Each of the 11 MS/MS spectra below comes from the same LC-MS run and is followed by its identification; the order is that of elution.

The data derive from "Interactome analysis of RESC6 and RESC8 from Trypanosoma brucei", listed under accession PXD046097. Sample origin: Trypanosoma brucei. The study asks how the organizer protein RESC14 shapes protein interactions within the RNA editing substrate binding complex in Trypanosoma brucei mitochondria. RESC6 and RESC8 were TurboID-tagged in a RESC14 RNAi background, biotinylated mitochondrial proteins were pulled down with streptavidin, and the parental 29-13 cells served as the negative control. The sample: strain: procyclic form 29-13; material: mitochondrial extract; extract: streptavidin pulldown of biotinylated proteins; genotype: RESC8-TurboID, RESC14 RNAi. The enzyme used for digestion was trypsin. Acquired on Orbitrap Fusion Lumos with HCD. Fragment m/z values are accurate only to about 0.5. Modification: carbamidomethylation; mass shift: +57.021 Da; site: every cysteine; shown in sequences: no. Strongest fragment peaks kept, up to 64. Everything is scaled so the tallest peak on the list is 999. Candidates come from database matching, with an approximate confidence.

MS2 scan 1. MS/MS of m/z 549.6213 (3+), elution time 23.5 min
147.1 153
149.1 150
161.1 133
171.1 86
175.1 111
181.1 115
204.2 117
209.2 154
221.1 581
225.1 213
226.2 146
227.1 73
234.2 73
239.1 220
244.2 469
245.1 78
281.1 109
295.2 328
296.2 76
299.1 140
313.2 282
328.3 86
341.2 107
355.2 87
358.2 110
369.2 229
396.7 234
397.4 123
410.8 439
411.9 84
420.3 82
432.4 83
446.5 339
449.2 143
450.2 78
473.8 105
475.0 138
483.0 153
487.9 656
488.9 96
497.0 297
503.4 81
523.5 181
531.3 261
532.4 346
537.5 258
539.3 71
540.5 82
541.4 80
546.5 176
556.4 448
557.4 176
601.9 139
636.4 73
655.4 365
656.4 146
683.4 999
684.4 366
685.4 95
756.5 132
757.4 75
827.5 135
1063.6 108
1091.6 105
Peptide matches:
#1 [Acetyl]-SYRPHHATVPTNPK (confidence 99%)
Calculated mass: 1645.8325 Da
Error: +5.8 ppm
Ion assignments: 683.4 [b5]; 487.9 [b8-18^2]; 244.2 [y2]; 556.4 [y5]; 410.8 [b6^2]; 684.4 [b5 isotope]; 655.4 [y6]; 446.5 [b7^2]; 497.0 [b8^2]; 537.5 [b9-18^2]; 225.1 [b3^2]; 557.4 [y5 isotope]; 546.5 [b9^2]; 147.1 [y1]; 483.0 [y9^2]; 656.4 [y6 isotope]; 449.2 [b3]; 827.5 [y8]; 756.5 [y7]; 358.2 [y3]; 341.2 [y3-17]; 473.8 [y9-18^2]; 1091.6 [b9]; 328.3 [y6^2]; 757.4 [y7 isotope]; 636.4 [b11-18^2]; 539.3 [y5-17]

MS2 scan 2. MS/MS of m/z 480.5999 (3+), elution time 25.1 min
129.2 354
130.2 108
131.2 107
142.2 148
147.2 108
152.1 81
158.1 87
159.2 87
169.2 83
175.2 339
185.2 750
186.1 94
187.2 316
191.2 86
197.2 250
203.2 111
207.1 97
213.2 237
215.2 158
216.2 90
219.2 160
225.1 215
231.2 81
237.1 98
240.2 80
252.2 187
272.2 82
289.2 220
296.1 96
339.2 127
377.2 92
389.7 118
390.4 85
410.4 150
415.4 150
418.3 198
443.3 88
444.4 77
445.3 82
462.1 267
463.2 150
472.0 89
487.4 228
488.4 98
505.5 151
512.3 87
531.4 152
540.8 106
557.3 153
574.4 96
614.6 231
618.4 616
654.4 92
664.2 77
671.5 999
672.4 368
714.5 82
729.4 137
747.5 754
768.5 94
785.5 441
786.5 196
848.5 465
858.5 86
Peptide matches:
#1 IVFASHNPSPSKR (confidence 99%)
Calculated mass: 1438.7681 Da
Error: +6.8 ppm
Ion assignments: 671.5 [y6]; 185.2 [a2]; 848.5 [b8-18]; 785.5 [y7]; 672.4 [y6 isotope]; 175.2 [y1]; 462.1 [y8^2]; 213.2 [b2]; 614.6 [y11^2]; 487.4 [y4]; 786.5 [y7 isotope]; 557.3 [y5-17]; 505.5 [y9^2]; 540.8 [y10^2]; 488.4 [y4 isotope]; 574.4 [y5]; 158.1 [y1-17]; 390.4 [y3]; 664.2 [y12^2]

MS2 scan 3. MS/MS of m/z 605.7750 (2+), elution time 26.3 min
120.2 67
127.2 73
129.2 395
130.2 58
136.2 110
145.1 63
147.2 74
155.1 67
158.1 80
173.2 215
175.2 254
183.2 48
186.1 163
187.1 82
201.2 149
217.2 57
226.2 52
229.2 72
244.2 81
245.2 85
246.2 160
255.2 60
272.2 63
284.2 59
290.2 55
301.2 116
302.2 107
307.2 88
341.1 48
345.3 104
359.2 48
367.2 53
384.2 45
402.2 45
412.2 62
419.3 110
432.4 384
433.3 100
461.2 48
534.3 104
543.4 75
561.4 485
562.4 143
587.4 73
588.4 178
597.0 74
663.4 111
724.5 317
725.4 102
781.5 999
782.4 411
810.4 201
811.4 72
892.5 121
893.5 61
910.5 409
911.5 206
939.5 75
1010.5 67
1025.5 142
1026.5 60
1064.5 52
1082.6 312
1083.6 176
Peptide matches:
#1 GAGDEGYESVAR (confidence 99%)
Calculated mass: 1209.5262 Da
Error: +7.6 ppm
Ion assignments: 781.5 [y7]; 561.4 [y5]; 782.4 [y7 isotope]; 910.5 [y8]; 129.2 [b2]; 432.4 [y4]; 724.5 [y6]; 1082.6 [y10]; 175.2 [y1]; 911.5 [y8 isotope]; 1083.6 [y10 isotope]; 186.1 [b3]; 246.2 [y2]; 562.4 [y5 isotope]; 1025.5 [y9]; 892.5 [y8-18]; 301.2 [b4]; 136.2 [Y immonium]; 345.3 [y3]; 725.4 [y6 isotope]; 433.3 [y4 isotope]; 543.4 [y5-18]; 597.0 [precursor-18^2]; 229.2 [y2-17]; 412.2 [b5-18]; 1026.5 [y9 isotope]; 284.2 [b4-17]; 1064.5 [y10-18]; 402.2 [a5]

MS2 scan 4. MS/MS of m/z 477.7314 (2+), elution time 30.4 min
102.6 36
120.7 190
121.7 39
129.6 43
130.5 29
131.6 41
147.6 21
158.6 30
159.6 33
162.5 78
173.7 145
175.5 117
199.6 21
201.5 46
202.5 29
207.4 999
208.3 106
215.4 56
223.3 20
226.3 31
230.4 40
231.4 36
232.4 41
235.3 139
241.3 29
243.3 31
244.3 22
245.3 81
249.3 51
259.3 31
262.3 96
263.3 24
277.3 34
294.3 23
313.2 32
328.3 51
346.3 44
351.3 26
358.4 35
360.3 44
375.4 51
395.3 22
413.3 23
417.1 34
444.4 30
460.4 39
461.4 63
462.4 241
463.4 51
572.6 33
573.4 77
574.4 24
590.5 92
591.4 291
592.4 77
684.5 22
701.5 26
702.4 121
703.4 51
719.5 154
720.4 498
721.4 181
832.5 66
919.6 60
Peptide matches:
#1 SFEESISR (confidence 99%)
Calculated mass: 953.4454 Da
Error: +3.0 ppm
Ion assignments: 207.4 [a2]; 720.4 [y6]; 591.4 [y5]; 462.4 [y4]; 721.4 [y6 isotope]; 235.3 [b2]; 702.4 [y6-18]; 262.3 [y2]; 245.3 [y2-17]; 573.4 [y5-18]; 592.4 [y5 isotope]; 375.4 [y3]; 463.4 [y4 isotope]; 346.3 [b3-18]; 358.4 [y3-17]; 444.4 [y4-18]

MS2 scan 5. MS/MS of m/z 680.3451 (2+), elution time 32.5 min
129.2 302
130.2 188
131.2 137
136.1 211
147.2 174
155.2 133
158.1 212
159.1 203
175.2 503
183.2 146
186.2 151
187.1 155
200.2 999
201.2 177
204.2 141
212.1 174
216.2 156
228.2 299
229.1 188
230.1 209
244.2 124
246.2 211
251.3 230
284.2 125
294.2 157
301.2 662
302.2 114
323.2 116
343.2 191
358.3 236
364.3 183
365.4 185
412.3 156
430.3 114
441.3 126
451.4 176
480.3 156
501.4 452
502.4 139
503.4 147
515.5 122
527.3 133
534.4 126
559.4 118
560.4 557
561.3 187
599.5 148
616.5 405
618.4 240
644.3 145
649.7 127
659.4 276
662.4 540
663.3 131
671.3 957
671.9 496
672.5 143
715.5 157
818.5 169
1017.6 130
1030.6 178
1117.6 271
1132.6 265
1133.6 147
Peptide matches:
#1 NIDAQSLSTEPGK (confidence 99%)
Calculated mass: 1358.6678 Da
Error: +5.8 ppm
Ion assignments: 200.2 [a2]; 671.3 [precursor-18^2]; 301.2 [y3]; 129.2 [y1-18]; 228.2 [b2]; 1132.6 [y11]; 618.4 [y6]; 343.2 [b3]; 147.2 [y1]; 818.5 [y8]; 187.1 [y2-17]; 186.2 [y2-18]; 1133.6 [y11 isotope]; 204.2 [y2]; 1017.6 [y10]; 284.2 [y3-17]; 430.3 [y4]

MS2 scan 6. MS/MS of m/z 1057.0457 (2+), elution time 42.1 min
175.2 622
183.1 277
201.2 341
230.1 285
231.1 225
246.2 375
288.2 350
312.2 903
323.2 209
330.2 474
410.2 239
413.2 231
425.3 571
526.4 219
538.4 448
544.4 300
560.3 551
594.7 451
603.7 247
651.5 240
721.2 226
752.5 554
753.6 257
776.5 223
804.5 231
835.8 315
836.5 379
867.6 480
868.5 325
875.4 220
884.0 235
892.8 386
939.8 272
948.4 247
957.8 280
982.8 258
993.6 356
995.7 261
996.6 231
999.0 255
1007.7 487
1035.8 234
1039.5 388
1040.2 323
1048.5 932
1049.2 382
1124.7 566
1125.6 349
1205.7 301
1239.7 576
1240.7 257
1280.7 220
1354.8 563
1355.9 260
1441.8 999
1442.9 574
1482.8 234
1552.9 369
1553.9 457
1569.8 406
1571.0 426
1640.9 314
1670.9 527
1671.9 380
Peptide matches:
#1 VTELTQSDDEKDTILHIR (confidence 99%)
Calculated mass: 2112.0699 Da
Error: +3.3 ppm
Ion assignments: 1441.8 [y12]; 1048.5 [precursor-18^2]; 312.2 [b3-18]; 175.2 [y1]; 1239.7 [y10]; 1442.9 [y12 isotope]; 425.3 [y3]; 1124.7 [y9]; 1354.8 [y11]; 752.5 [y6]; 1670.9 [y14]; 1007.7 [y17^2]; 867.6 [y7]; 330.2 [b3]; 538.4 [y4]; 1571.0 [y13 isotope]; 1569.8 [y13]; 892.8 [y15^2]; 1671.9 [y14 isotope]; 288.2 [y2]; 1125.6 [y9 isotope]; 201.2 [b2]; 868.5 [y7 isotope]; 544.4 [b5]; 183.1 [b2-18]; 995.7 [y8]; 1355.9 [y11 isotope]; 1240.7 [y10 isotope]; 753.6 [y6 isotope]; 651.5 [y5]; 776.5 [y13-18^2]; 526.4 [b5-18]

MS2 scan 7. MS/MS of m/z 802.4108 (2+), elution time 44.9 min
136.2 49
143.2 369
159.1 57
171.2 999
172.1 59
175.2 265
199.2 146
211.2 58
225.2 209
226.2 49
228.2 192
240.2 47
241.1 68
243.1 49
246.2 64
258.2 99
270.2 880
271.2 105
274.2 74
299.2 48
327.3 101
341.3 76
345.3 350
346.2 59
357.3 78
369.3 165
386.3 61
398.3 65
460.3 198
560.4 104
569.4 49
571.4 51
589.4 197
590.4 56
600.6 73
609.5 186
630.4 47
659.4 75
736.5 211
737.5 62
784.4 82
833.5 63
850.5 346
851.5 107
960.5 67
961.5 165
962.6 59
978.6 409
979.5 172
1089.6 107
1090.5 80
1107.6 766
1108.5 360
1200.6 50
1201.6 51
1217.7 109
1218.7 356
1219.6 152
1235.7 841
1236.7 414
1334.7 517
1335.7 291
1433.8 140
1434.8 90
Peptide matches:
#1 AVVVQEQNFEDAVR (confidence 99%)
Calculated mass: 1602.8002 Da
Error: +4.3 ppm
Ion assignments: 171.2 [b2]; 270.2 [b3]; 1235.7 [y10]; 1107.6 [y9]; 1334.7 [y11]; 1236.7 [y10 isotope]; 978.6 [y8]; 143.2 [a2]; 1108.5 [y9 isotope]; 1218.7 [y10-17]; 345.3 [y3]; 850.5 [y7]; 1335.7 [y11 isotope]; 175.2 [y1]; 736.5 [y6]; 460.3 [y4]; 589.4 [y5]; 609.5 [b6-17 or y10-18^2]; 979.5 [y8 isotope]; 961.5 [y8-17]; 369.3 [b4]; 1219.6 [y10-17 isotope]; 1433.8 [y12]; 1217.7 [y10-18]; 1089.6 [y9-18]; 327.3 [y3-18]; 1434.8 [y12 isotope]; 341.3 [a4]; 274.2 [y2]; 960.5 [y8-18]; 833.5 [y7-17]; 962.6 [y8-17 isotope]; 590.4 [y5 isotope]; 571.4 [y5-18]

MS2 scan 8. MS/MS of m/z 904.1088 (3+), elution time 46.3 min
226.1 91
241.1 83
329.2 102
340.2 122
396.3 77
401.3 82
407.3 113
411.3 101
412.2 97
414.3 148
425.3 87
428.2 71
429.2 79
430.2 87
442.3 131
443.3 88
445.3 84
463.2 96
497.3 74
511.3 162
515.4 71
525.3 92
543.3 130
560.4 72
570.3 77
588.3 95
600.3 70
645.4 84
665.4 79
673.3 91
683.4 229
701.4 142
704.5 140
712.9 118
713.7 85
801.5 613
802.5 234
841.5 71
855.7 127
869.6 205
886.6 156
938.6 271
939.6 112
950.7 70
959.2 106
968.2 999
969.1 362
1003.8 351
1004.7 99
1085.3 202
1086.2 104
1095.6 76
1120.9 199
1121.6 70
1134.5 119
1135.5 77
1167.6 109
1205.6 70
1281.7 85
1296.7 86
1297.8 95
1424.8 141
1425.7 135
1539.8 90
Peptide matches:
#1 IGGGSVAYAPQGLDGAEGGDHPPTVTMR (confidence 90%)
Calculated mass: 2709.2817 Da
Error: +8.4 ppm
Ion assignments: 968.2 [y19^2]; 801.5 [y7]; 1003.8 [y20^2]; 938.6 [y8]; 802.5 [y7 isotope]; 1085.3 [y21^2]; 1120.9 [y22^2]; 1424.8 [y14]; 704.5 [y6]; 1425.7 [y14 isotope]; 855.7 [y17^2]; 712.9 [y14^2]; 407.3 [y3]; 939.6 [y8 isotope]; 1167.6 [y11]; 959.2 [y19-18^2]; 1539.8 [y15]; 1296.7 [y12]; 401.3 [y7^2]

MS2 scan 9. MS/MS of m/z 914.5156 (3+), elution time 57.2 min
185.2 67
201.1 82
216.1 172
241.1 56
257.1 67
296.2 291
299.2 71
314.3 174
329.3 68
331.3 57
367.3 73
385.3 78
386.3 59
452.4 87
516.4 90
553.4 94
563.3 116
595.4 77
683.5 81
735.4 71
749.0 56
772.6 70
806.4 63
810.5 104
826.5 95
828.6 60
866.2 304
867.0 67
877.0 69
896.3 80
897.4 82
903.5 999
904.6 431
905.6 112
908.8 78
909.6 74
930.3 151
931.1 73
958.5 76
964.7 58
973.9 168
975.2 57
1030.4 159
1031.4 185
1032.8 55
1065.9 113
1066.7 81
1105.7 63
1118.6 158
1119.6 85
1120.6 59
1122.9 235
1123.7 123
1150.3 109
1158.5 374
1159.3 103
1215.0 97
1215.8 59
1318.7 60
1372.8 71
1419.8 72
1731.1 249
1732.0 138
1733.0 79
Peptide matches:
#1 LSLLANALSKPTLTSLSKPAGDMVASR (confidence 99%)
Calculated mass: 2740.5157 Da
Error: +3.4 ppm
Ion assignments: 903.5 [y9]; 904.6 [y9 isotope]; 1158.5 [y23^2]; 866.2 [y17^2]; 296.2 [b3-18]; 1731.1 [y17]; 1122.9 [y22^2]; 1031.4 [y10]; 314.3 [b3]; 973.9 [y19^2]; 1030.4 [y20^2]; 1118.6 [y11]; 930.3 [y18^2]; 1732.0 [y17 isotope]; 563.3 [y5]; 1065.9 [y21^2]; 810.5 [y24^3]; 1215.0 [y24^2]; 516.4 [y10^2]; 452.4 [y9^2]; 1119.6 [y11 isotope]; 201.1 [b2]; 683.5 [b7]; 908.8 [precursor-18^3]; 595.4 [b6-17]; 1419.8 [y14]; 735.4 [y7]; 772.6 [y23^3]; 877.0 [y26^3]; 806.4 [y8]; 1318.7 [y13]; 964.7 [y19-18^2]; 749.0 [y22^3]; 1032.8 [b21^2]

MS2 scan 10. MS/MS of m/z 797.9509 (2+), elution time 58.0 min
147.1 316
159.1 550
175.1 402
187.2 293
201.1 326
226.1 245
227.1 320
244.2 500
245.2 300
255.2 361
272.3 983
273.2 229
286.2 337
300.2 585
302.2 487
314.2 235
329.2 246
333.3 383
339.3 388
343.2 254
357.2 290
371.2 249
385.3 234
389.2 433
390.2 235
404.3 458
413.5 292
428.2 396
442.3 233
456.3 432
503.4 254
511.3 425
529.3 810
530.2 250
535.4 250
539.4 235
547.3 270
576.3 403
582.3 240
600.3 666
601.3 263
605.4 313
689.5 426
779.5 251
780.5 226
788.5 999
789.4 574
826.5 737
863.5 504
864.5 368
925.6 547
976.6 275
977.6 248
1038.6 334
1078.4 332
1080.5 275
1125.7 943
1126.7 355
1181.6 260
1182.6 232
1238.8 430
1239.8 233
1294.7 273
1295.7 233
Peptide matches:
#1 AATLLSLVHIGESQR (confidence 99%)
Calculated mass: 1593.8839 Da
Error: +2.1 ppm
Ion assignments: 1125.7 [y10]; 826.5 [y7]; 925.6 [y8]; 244.2 [b3]; 1238.8 [y11]; 689.5 [y6]; 576.3 [y5]; 175.1 [y1]; 339.3 [b4-18]; 1126.7 [y10 isotope]; 1038.6 [y9]; 357.2 [b4]; 329.2 [a4]; 226.1 [b3-18]; 539.4 [b6-18]; 442.3 [a5]; 1239.8 [y11 isotope]

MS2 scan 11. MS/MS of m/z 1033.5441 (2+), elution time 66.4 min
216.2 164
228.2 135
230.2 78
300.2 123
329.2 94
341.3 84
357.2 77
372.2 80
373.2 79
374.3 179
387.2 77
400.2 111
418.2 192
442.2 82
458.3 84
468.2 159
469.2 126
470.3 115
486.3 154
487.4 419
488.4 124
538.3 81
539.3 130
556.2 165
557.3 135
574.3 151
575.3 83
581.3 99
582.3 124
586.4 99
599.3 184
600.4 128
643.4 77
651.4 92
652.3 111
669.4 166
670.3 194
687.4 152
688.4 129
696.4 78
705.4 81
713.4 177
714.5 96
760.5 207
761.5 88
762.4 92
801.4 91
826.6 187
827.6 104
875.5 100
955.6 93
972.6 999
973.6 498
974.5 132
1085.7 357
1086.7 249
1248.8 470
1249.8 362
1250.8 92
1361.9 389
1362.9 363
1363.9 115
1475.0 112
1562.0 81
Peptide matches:
#1 SDNTSSIIYLPDSSVLNIK (confidence 99%)
Calculated mass: 2065.0579 Da
Error: +7.6 ppm
Ion assignments: 972.6 [y9]; 973.6 [y9 isotope]; 1248.8 [y11]; 487.4 [y4]; 1361.9 [y12]; 1362.9 [y12 isotope]; 1249.8 [y11 isotope]; 1085.7 [y10]; 1086.7 [y10 isotope]; 760.5 [y7]; 418.2 [b4]; 374.3 [y3]; 687.4 [b7-18]; 574.3 [b6-18]; 488.4 [y4 isotope]; 300.2 [b3-17]; 1475.0 [y13]; 400.2 [b4-18]; 875.5 [y8]; 586.4 [y5]; 955.6 [y9-17]; 801.4 [b8-17]; 761.5 [y7 isotope]; 705.4 [b7]; 1562.0 [y14]; 357.2 [y3-17]